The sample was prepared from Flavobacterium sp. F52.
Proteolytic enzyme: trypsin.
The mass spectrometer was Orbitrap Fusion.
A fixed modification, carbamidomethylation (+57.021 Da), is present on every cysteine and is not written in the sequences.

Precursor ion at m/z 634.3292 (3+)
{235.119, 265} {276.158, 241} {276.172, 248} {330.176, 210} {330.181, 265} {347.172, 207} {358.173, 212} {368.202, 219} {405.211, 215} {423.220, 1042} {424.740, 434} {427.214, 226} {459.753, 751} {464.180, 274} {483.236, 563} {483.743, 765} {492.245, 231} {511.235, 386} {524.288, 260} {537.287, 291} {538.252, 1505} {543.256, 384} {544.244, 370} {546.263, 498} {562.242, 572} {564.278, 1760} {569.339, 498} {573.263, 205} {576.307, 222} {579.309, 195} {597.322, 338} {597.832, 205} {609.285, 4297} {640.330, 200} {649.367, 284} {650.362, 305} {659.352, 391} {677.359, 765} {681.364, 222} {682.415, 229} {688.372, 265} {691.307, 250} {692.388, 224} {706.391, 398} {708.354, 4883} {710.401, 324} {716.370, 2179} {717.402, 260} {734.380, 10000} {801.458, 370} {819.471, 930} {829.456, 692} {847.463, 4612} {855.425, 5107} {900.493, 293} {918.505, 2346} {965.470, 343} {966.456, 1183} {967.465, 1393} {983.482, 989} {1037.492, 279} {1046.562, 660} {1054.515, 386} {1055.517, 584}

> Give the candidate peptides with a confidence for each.
  HPLTDIGLAQFVADFEK (0.99)

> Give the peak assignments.
* 235.12 = b2
* 276.16 = y2
* 330.18 = b6-H2O^2
* 347.17 = internal AQF
* 405.21 = y3-H2O
* 423.22 = y3
* 459.75 = b9^2
* 483.24 = y8-H2O^2
* 492.25 = y8^2
* 538.25 = y4
* 546.26 = b5-H2O
* 564.28 = b5
* 597.32 = b11^2
* 609.29 = y5
* 649.37 = a6
* 659.35 = b6-H2O
* 677.36 = b6
* 706.39 = a7
* 708.35 = y6
* 716.37 = b7-H2O
* 734.38 = b7
* 819.47 = a8
* 829.46 = b8-H2O
* 847.46 = b8
* 855.43 = y7
* 900.49 = b9-H2O
* 918.51 = b9
* 965.47 = y8-H2O
* 966.46 = y8-NH3
* 967.47 = y8-NH3 isotope
* 983.48 = y8
* 1037.49 = y9-NH3
* 1046.56 = b10
* 1054.52 = y9

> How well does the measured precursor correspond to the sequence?
Theory gives m/z 634.3316; the error is then -3.8 ppm.